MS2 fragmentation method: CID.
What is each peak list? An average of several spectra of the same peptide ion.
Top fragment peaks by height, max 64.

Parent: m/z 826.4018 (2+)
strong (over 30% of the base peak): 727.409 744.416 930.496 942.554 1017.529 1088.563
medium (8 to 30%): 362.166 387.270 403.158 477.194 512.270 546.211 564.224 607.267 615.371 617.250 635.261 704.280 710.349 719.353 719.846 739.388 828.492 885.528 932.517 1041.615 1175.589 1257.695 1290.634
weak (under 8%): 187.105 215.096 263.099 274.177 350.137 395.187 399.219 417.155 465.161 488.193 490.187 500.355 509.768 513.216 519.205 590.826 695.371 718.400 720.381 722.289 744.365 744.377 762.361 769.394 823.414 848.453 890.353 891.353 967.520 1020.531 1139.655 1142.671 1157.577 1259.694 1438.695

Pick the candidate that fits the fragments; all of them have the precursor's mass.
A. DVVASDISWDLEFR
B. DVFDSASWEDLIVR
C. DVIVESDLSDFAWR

Candidate B: DVFDSASWEDLIVR.

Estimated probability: 99%
Peak identities:
m/z 187.105: a2
m/z 215.096: b2
m/z 263.099: internal-FD
m/z 274.177: y2
m/z 350.137: internal-FDS
m/z 362.166: b3
m/z 387.270: y3
m/z 403.158: internal-SWE
m/z 477.194: b4
m/z 500.355: y4
m/z 546.211: b5-H2O
m/z 564.224: b5
m/z 607.267: a6
m/z 615.371: y5
m/z 617.250: b6-H2O
m/z 635.261: b6
m/z 704.280: b7-H2O
m/z 710.349: y12-H2O++
m/z 719.353: y12++
m/z 719.846: y12++ 13C
m/z 722.289: b7
m/z 727.409: y6-NH3
m/z 744.416: y6
m/z 890.353: b8-H2O
m/z 930.496: y7
m/z 1017.529: y8
m/z 1088.563: y9
m/z 1157.577: y10-H2O
m/z 1175.589: y10
m/z 1290.634: y11